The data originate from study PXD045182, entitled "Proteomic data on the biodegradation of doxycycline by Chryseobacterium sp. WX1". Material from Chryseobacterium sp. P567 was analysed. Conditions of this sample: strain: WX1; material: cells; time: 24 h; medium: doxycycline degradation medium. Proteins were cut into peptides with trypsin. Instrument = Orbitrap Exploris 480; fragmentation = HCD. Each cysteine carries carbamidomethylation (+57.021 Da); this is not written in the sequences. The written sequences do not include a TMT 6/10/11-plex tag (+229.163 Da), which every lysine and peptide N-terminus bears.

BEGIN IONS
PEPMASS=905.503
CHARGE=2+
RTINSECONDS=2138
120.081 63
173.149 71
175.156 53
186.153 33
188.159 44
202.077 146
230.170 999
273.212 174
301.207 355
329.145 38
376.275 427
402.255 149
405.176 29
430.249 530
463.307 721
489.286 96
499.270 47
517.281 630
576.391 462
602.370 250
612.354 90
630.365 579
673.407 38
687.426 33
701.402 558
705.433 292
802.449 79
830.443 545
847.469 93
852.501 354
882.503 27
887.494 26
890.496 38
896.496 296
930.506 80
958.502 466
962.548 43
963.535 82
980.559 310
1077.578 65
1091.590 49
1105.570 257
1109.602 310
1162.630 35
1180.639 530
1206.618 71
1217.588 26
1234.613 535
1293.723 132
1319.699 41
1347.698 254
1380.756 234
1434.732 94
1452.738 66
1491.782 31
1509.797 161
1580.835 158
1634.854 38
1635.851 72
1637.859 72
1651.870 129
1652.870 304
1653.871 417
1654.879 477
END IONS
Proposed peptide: AESIAEQFEISK 99%
Chemical formula: C75[13C]8H134N16[15N]2O26 | Calculated monoisotopic mass: 1808.9926 Da | Intensity explained: 84% | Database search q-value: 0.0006 | Stretches of unproven order: none
Matched peaks: 230.17 = tag ion, 463.31 = y2, 517.28 = b3, 630.37 = b4, 701.40 = b5, 830.44 = b6, 1234.61 = b9, 430.25 = b2, 1180.64 = y8, 958.50 = b7, 576.39 = y3, 376.28 = y1, 301.21 = b1, 852.50 = y5, 980.56 = y6, 1109.60 = y7, 896.50 = prec-H2O^2+, 705.43 = y4, 1105.57 = b8, 1347.70 = b10, 602.37 = a4, 1380.76 = y10, 273.21 = a1, 1509.80 = y11, 402.26 = a2, 1293.72 = y9, 489.29 = a3, 1434.73 = b11, 612.35 = b4-H2O, 963.54 = y6-NH3, 930.51 = a7, 802.45 = a6, 1206.62 = a9, 1077.58 = a8, 120.08 = imm(F), 1091.59 = y7-H2O, 499.27 = b3-H2O, 962.55 = y6-H2O, 1319.70 = a10, 673.41 = a5, 329.15 = int. AEQ, 1162.63 = y8-H2O, 687.43 = y4-H2O, 1491.78 = y11-H2O, 405.18 = int. EQF, 1217.59 = b9-NH3